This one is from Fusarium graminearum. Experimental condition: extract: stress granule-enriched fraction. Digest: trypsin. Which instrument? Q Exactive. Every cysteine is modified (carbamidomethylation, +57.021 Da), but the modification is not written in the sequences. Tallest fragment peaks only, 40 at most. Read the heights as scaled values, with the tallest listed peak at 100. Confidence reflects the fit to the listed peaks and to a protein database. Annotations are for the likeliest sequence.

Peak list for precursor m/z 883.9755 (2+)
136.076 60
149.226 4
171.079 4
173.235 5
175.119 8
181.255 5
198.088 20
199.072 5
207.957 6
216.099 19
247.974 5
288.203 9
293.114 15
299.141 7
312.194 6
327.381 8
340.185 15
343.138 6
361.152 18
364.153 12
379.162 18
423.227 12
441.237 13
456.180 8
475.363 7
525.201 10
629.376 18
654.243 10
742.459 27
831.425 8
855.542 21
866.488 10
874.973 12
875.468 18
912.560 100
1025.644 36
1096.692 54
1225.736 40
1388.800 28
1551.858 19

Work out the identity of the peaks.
{"Imm-Y": 136.076, "y1+": 175.119, "b2-H2O+": 198.088, "b2-NH3+": 199.072, "b2+": 216.099, "y2+": 288.203, "int. YE": 293.114, "b3-H2O+": 361.152, "int. YEA": 364.153, "b3+": 379.162, "int. YYE": 456.180, "b4-NH3+": 525.201, "y5+": 629.376, "b5-NH3+": 654.243, "y6+": 742.459, "y7+": 855.542, "prec-H2O++": 874.973, "prec-NH3++": 875.468, "y8+": 912.560, "y9+": 1025.644, "y10+": 1096.692, "y11+": 1225.736, "y12+": 1388.800, "y13+": 1551.858}

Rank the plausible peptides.
QSYYEALGLINNLLR
Reliability: 0.99

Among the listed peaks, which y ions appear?
y1, y2, y5, y6, y7, y8, y9, y10, y11, y12 and y13.

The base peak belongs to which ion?
At m/z 912.560 the ion is y8+, which denotes the last 8 residues (GLINNLLR), charge 1+.